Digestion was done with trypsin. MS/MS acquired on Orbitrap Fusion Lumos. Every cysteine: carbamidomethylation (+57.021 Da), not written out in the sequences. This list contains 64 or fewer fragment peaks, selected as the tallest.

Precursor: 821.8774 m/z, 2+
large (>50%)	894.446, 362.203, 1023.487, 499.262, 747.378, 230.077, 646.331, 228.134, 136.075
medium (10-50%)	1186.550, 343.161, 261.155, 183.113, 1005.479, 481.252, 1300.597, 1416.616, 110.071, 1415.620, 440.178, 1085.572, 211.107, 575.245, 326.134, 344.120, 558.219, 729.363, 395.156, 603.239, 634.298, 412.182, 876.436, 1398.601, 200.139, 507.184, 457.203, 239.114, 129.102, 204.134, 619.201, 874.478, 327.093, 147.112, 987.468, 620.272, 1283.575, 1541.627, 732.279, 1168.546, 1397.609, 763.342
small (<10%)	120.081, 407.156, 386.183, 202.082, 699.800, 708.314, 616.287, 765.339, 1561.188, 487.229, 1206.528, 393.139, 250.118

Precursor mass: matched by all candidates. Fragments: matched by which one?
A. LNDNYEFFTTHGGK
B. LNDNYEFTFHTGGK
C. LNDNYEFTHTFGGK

B, namely LNDNYEFTFHTGGK. The number of matched b and y ions is 16 for A, 18 for B and 16 for C.

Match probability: 99%
Explained peaks: [(147.112, "y1"), (204.134, "y2"), (261.155, "y3"), (362.203, "y4"), (499.262, "y5"), (646.331, "y6"), (747.378, "y7"), (894.446, "y8"), (1023.487, "y9"), (1186.550, "y10"), (1300.597, "y11"), (1415.620, "y12"), (708.314, "y12^2"), (765.339, "y13^2"), (228.134, "b2"), (343.161, "b3"), (457.203, "b4"), (620.272, "b5"), (129.102, "y1-H2O"), (481.252, "y5-H2O"), (729.363, "y7-H2O"), (876.436, "y8-H2O"), (1005.479, "y9-H2O"), (1168.546, "y10-H2O"), (1283.575, "y11-NH3"), (1397.609, "y12-H2O"), (1398.601, "y12-NH3"), (699.800, "y12-NH3^2"), (211.107, "b2-NH3"), (326.134, "b3-NH3"), (440.178, "b4-NH3"), (603.239, "b5-NH3"), (732.279, "b6-NH3"), (200.139, "a2"), (202.082, "int ND-CO"), (230.077, "int ND"), (239.114, "int HT"), (344.120, "int NDN"), (386.183, "int TFH"), (393.139, "int DNY"), (407.156, "int NYE"), (487.229, "int TFHT"), (507.184, "int NDNY"), (110.071, "Imm-H"), (120.081, "Imm-F"), (136.075, "Imm-Y"), (1416.616, "y12 M+1")]